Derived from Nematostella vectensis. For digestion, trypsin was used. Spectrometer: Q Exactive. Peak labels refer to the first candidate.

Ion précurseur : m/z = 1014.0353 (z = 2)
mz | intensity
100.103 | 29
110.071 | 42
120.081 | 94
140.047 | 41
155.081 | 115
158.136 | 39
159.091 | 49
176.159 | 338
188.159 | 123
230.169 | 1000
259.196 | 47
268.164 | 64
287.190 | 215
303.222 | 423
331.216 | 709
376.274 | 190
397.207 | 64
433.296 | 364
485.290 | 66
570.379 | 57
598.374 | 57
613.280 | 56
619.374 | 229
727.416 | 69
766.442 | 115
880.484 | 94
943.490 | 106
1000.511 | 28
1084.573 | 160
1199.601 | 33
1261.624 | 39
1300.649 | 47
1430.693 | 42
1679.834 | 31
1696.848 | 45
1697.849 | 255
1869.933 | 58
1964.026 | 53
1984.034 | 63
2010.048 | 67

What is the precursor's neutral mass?
2026.056 Da, from (m/z − 1.00728) × 2.

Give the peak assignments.
y1 = 376.27, y2 = 433.30, y3 = 619.37, y4 = 766.44, y5 = 880.48, y7 = 1084.57, y8 = 1199.60, y9 = 1300.65, y13 = 1696.85, b1 = 331.22, b3 = 485.29, b4 = 598.37, b5 = 727.42, b7 = 943.49, b8 = 1000.51, b10 = 1261.62, y13-NH3 = 1679.83, a1 = 303.22, a4 = 570.38, PG internal = 155.08, PGL internal = 268.16, PGLE internal = 397.21, PGLETD internal = 613.28, immonium F = 120.08, immonium W = 159.09, whole tag = 230.17

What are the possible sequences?
(tmt)-TPGLETDGFNFWGK(tmt)
Probability: 99%

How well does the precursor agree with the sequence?
The theoretical value, m/z 1014.0356, yields a relative error of -0.3 ppm.

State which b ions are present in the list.
b1, b3, b4, b5, b7, b8 and b10.

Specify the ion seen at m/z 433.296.
m/z 433.296, ion y2, the last 2 residues (GK), charge 1+.

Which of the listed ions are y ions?
y1, y2, y3, y4, y5, y7, y8, y9 and y13.